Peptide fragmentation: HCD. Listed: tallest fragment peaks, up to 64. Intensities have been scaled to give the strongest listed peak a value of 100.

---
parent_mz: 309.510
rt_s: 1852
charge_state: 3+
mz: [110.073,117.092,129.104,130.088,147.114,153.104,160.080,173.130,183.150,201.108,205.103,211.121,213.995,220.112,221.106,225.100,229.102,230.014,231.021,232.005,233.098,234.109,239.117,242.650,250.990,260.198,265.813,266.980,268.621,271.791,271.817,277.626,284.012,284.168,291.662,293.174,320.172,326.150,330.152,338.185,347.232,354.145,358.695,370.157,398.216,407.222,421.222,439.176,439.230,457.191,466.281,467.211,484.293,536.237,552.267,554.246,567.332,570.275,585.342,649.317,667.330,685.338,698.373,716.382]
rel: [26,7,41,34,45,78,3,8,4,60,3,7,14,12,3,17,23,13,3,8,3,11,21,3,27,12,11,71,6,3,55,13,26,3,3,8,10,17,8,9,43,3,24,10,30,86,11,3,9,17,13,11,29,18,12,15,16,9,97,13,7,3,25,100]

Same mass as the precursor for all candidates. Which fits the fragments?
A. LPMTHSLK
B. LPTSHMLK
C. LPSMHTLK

A = LPMTHSLK. For the b and y ions, the match counts are 11 for A, 6 for B and 6 for C.

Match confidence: very strong
Peaks accounted for:
y1	147.114
y2	260.198
y3	347.232
y4	484.293
y4++	242.650
y5	585.342
y5++	293.174
y6	716.382
y6++	358.695
y7++	407.222
y7+++	271.817
b6	667.330
y1-H2O	129.104
y1-NH3	130.088
y4-H2O	466.281
y5-H2O	567.332
y5-H2O++	284.168
y6-H2O	698.373
y7-H2O++	398.216
b6-H2O	649.317
a2	183.150
int. PM-CO	201.108
int. MT-CO	205.103
int. TH-CO	211.121
int. TH-H2O	221.106
int. HS	225.100
int. PM	229.102
int. MT	233.098
int. TH	239.117
int. THS	326.150
int. PMT	330.152
int. HSL	338.185
int. MTH	370.157
int. MTHS	457.191
int. PMTH	467.211
int. PMTHS	554.246
imm H	110.073